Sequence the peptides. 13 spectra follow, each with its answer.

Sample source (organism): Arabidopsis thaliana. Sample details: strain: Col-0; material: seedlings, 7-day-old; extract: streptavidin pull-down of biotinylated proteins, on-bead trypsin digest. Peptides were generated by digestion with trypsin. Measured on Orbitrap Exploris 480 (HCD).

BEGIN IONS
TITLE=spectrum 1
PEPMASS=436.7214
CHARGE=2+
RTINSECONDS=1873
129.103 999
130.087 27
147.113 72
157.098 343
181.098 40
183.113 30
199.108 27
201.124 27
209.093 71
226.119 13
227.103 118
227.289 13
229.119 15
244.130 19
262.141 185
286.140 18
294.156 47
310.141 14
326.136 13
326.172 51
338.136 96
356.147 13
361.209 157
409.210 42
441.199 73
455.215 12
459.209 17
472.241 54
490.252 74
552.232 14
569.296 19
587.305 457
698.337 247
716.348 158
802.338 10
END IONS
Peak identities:
  147.113 y1
  262.141 y2
  361.209 y3
  490.252 y4
  587.305 y5
  294.156 y5^2
  716.348 y6
  157.098 b2
  286.140 b3
  130.087 y1-NH3
  244.130 y2-H2O
  472.241 y4-H2O
  569.296 y5-H2O
  698.337 y6-H2O
  129.103 a2
  199.108 int. EP-CO
  201.124 int. VE-CO
  209.093 int. EP-H2O
  227.103 int. EP
  229.119 int. VE
  326.172 int. VEP
  338.136 int. EPE-H2O
  356.147 int. EPE
  441.199 int. PEVD
  455.215 int. VEPE
Proposed sequence: GVEPEVDK 99%

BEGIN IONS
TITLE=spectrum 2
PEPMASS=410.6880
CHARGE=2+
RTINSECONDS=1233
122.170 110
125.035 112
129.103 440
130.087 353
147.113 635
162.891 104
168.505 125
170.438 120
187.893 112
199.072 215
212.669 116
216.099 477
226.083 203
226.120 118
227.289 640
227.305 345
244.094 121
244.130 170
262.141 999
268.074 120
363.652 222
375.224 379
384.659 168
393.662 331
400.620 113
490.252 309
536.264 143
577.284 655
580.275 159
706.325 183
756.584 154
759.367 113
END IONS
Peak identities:
  147.113 y1
  262.141 y2
  375.224 y3
  490.252 y4
  577.284 y5
  706.325 y6
  244.094 b2
  129.103 y1-H2O
  130.087 y1-NH3
  244.130 y2-H2O
  226.083 b2-H2O
  216.099 a2
Proposed sequence: NESDIDK 99%

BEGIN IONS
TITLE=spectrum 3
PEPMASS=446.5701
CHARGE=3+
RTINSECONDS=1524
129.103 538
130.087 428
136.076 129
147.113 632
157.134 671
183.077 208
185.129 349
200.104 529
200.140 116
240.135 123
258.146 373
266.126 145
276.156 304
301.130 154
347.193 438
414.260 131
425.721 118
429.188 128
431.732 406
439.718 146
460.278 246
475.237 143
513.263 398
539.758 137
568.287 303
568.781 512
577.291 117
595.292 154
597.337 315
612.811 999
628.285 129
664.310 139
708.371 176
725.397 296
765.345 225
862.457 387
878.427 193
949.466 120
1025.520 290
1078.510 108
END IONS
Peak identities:
  147.113 y1
  276.156 y2
  347.193 y3
  460.278 y4
  597.337 y5
  725.397 y6
  862.457 y7
  431.732 y7^2
  1025.520 y8
  513.263 y8^2
  577.291 y9^2
  612.811 y10^2
  185.129 b2
  878.427 b7
  439.718 b7^2
  129.103 y1-H2O
  130.087 y1-NH3
  258.146 y2-H2O
  708.371 y6-NH3
  568.287 y9-H2O^2
  568.781 y9-NH3^2
  157.134 a2
  200.104 int. AQ
  266.126 int. HQ
  301.130 int. YH
  429.188 int. QYH
  136.076 imm. Y
Proposed sequence: IAQYHQHLAEK 99%

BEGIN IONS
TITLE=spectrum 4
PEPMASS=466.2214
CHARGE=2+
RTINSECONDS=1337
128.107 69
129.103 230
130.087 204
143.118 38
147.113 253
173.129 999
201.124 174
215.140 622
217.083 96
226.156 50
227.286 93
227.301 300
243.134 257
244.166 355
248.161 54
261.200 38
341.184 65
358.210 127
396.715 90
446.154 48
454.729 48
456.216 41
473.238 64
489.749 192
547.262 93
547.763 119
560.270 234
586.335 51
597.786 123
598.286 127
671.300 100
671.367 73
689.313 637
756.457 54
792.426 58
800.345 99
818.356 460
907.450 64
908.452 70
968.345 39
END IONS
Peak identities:
  147.113 y1
  244.166 y2
  358.210 y3
  473.238 y4
  560.270 y5
  689.313 y6
  818.356 y7
  243.134 b2
  129.103 y1-H2O
  130.087 y1-NH3
  226.156 y2-H2O
  341.184 y3-NH3
  456.216 y4-NH3
  671.300 y6-H2O
  800.345 y7-H2O
  215.140 a2
  217.083 int. ES
  446.154 int. ESDN
Proposed sequence: LEESDNPK 99%

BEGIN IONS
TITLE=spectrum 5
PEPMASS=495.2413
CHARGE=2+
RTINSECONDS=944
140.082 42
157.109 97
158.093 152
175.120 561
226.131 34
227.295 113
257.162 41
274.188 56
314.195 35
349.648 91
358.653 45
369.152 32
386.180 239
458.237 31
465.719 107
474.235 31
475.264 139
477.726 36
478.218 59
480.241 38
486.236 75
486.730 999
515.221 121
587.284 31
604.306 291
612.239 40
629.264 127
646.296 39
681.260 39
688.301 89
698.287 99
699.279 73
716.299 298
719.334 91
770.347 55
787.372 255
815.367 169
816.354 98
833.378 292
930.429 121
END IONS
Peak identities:
  175.120 y1
  274.188 y2
  475.264 y4
  604.306 y5
  719.334 y6
  833.378 y7
  386.180 b3
  515.221 b4
  629.264 b5
  716.299 b6
  358.653 b6^2
  815.367 b7
  157.109 y1-H2O
  158.093 y1-NH3
  257.162 y2-NH3
  458.237 y4-NH3
  587.284 y5-NH3
  816.354 y7-NH3
  369.152 b3-NH3
  612.239 b5-NH3
  698.287 b6-H2O
  699.279 b6-NH3
  349.648 b6-H2O^2
  688.301 a6
  787.372 a7
  486.236 precursor-H2O^2
  486.730 precursor-NH3^2
Proposed sequence: RNDENSVR 99%

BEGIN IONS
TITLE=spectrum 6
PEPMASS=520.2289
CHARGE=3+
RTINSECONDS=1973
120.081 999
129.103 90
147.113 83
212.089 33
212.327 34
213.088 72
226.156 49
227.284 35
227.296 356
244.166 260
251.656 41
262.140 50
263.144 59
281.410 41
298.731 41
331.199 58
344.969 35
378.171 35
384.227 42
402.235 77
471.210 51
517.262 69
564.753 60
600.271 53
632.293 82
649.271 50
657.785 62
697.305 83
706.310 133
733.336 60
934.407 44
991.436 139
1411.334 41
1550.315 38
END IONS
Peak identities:
  147.113 y1
  244.166 y2
  331.199 y3
  402.235 y4
  517.262 y5
  632.293 y6
  733.336 y7
  934.407 y9
  991.436 y10
  564.753 y11^2
  600.271 y12^2
  657.785 y13^2
  706.310 y14^2
  471.210 y14^3
  129.103 y1-H2O
  226.156 y2-H2O
  384.227 y4-H2O
  649.271 y13-NH3^2
  697.305 y14-H2O^2
  213.088 int. PD
  120.081 imm. F
Proposed sequence: FPDAHGNSTDDASPK 99%

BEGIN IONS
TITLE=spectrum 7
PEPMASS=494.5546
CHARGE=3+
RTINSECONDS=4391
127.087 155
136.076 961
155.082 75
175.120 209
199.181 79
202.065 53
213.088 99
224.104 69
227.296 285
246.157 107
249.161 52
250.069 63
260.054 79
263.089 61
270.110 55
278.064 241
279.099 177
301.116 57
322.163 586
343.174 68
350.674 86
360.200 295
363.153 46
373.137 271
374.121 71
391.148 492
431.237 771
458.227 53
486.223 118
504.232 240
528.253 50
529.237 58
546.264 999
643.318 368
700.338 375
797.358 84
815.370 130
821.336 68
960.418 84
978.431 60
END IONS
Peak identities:
  175.120 y1
  246.157 y2
  360.200 y3
  431.237 y4
  546.264 y5
  643.318 y6
  322.163 y6^2
  700.338 y7
  350.674 y7^2
  815.370 y8
  978.431 y9
  278.064 b2
  391.148 b3
  504.232 b4
  343.174 y3-NH3
  528.253 y5-H2O
  529.237 y5-NH3
  797.358 y8-H2O
  960.418 y9-H2O
  260.054 b2-H2O
  373.137 b3-H2O
  374.121 b3-NH3
  486.223 b4-H2O
  821.336 b7-H2O
  250.069 a2
  363.153 a3
  127.087 int. GP-CO
  155.082 int. GP
  213.088 int. PD
  263.089 int. C(+45.99)L
  270.110 int. DGP
  279.099 int. YD
  301.116 int. DAN
  136.076 imm. Y
Proposed sequence: QC(+45.99)LIYDGPDANAR 99%

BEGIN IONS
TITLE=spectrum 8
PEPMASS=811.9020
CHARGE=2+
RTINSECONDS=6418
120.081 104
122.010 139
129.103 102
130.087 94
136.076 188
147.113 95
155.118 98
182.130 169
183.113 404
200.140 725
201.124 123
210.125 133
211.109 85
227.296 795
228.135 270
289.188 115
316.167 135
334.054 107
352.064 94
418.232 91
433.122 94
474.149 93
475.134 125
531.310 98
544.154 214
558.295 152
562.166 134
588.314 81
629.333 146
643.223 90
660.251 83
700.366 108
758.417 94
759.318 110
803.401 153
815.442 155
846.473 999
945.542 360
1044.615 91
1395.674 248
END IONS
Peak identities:
  147.113 y1
  289.188 y3
  418.232 y4
  531.310 y5
  846.473 y8
  945.542 y9
  1044.615 y10
  1395.674 y13
  228.135 b2
  129.103 y1-H2O
  130.087 y1-NH3
  201.124 y2-NH3
  210.125 b2-H2O
  211.109 b2-NH3
  474.149 b4-H2O
  475.134 b4-NH3
  562.166 b5-NH3
  660.251 b6-H2O
  759.318 b7-H2O
  200.140 a2
  316.167 int. PAF
  334.054 int. C(+45.99)DS-H2O
  352.064 int. C(+45.99)DS
  558.295 int. PAFLE
  629.333 int. PAFLEA
  120.081 imm. F
Proposed sequence: QVC(+45.99)DSVVPAFLEAAK 99%

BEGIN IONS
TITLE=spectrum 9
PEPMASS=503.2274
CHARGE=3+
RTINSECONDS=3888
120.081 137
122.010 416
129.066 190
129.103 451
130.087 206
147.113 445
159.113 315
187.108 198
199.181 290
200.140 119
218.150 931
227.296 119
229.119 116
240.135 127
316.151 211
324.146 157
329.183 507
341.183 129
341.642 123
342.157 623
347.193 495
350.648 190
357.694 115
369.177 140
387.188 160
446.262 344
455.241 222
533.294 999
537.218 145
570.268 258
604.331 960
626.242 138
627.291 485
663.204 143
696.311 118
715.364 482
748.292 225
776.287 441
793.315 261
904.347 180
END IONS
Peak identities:
  147.113 y1
  218.150 y2
  347.193 y3
  446.262 y4
  533.294 y5
  604.331 y6
  342.157 b3
  455.241 b4
  570.268 b5
  627.291 b6
  776.287 b7
  904.347 b8
  129.103 y1-H2O
  130.087 y1-NH3
  200.140 y2-H2O
  329.183 y3-H2O
  715.364 y7-NH3
  357.694 y7-H2O^2
  324.146 b3-H2O
  748.292 a7
  159.113 int. SV-CO
  187.108 int. SV
  229.119 int. ID
  316.151 int. SVE
  387.188 int. ASVE
  120.081 imm. F
Proposed sequence: GFHIDGC(+45.99)QASVEAK 99%

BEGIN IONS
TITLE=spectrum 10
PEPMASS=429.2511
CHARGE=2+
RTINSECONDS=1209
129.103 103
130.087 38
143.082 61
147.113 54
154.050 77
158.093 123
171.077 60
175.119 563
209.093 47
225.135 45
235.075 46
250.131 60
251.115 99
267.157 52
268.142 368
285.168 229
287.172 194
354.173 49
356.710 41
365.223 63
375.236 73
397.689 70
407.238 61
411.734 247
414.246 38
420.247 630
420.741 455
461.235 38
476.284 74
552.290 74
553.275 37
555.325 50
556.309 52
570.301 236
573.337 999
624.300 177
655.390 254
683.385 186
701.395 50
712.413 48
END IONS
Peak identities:
  175.119 y1
  375.236 y3
  476.284 y4
  573.337 y5
  287.172 y5^2
  365.223 y6^2
  285.168 b2
  570.301 b5
  683.385 b6
  158.093 y1-NH3
  555.325 y5-H2O
  556.309 y5-NH3
  712.413 y6-NH3
  356.710 y6-NH3^2
  267.157 b2-H2O
  268.142 b2-NH3
  552.290 b5-H2O
  553.275 b5-NH3
  655.390 a6
  420.247 precursor-H2O^2
  420.741 precursor-NH3^2
Proposed sequence: QRPTSIR 99%

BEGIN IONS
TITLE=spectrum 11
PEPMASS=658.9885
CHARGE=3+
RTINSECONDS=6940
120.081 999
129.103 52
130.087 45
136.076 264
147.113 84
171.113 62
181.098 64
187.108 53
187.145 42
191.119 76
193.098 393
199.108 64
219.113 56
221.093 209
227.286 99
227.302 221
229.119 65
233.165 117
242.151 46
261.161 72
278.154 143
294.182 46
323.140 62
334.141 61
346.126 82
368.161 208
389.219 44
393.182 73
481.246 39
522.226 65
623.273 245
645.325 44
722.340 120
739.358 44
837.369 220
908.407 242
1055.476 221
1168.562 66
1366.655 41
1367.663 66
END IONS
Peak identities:
  147.113 y1
  278.154 y2
  393.182 y3
  522.226 y4
  623.273 y5
  722.340 y6
  837.369 y7
  908.407 y8
  1055.476 y9
  1168.562 y10
  1366.655 y12
  221.093 b2
  368.161 b3
  481.246 b4
  129.103 y1-H2O
  130.087 y1-NH3
  193.098 a2
  171.113 int. PT-CO
  181.098 int. PT-H2O
  191.119 int. FA-CO
  199.108 int. PT
  219.113 int. FA
  233.165 int. FI-CO
  242.151 int. IQ
  261.161 int. FI
  334.141 int. FAD
  346.126 int. TED
  389.219 int. FIQ
  645.325 int. PTIFAD
  120.081 imm. F
  136.076 imm. Y
  1367.663 y12 isotope
Proposed sequence: GYFIQPTIFADVTEDMK 99%

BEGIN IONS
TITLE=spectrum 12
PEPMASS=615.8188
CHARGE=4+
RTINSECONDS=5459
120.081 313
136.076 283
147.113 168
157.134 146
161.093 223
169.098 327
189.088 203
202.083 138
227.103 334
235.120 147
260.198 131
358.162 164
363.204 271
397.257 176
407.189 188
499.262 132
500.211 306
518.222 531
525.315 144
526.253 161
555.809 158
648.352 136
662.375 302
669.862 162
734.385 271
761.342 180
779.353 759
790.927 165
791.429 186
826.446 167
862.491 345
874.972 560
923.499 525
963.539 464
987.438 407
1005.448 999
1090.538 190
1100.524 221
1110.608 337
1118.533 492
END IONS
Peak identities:
  147.113 y1
  260.198 y2
  397.257 y3
  525.315 y4
  662.375 y5
  862.491 y7
  963.539 y8
  1110.608 y9
  555.809 y9^2
  669.862 y11^2
  734.385 y12^2
  790.927 y13^2
  826.446 y14^2
  874.972 y15^2
  923.499 y16^2
  648.352 y17^3
  189.088 b2
  518.222 b5
  500.211 b5-H2O
  161.093 a2
  169.098 int. PA
  202.083 int. SN
  358.162 int. IED
  363.204 int. PPPA
  526.253 int. PAIED
  120.081 imm. F
  791.429 y13^2 isotope
Proposed sequence: TSNSQPPPAIEDLFTSLHQHIK 99%

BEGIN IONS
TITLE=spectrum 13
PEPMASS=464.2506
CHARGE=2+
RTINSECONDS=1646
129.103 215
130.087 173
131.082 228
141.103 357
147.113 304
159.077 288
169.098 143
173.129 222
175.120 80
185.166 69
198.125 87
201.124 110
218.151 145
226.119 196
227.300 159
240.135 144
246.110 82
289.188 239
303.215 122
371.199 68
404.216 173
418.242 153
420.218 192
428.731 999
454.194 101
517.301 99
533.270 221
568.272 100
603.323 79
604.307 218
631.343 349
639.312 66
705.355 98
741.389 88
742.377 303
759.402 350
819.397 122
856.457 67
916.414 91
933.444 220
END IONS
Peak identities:
  147.113 y1
  218.151 y2
  289.188 y3
  404.216 y4
  517.301 y5
  631.343 y6
  759.402 y7
  856.457 y8
  428.731 y8^2
  169.098 b2
  639.312 b6
  129.103 y1-H2O
  130.087 y1-NH3
  201.124 y2-NH3
  741.389 y7-H2O
  742.377 y7-NH3
  371.199 y7-H2O^2
  420.218 y8-NH3^2
  141.103 a2
  198.125 int. PQ-CO
  226.119 int. PQ
  568.272 int. PQNLD
Proposed sequence: APQNLDAAK 99%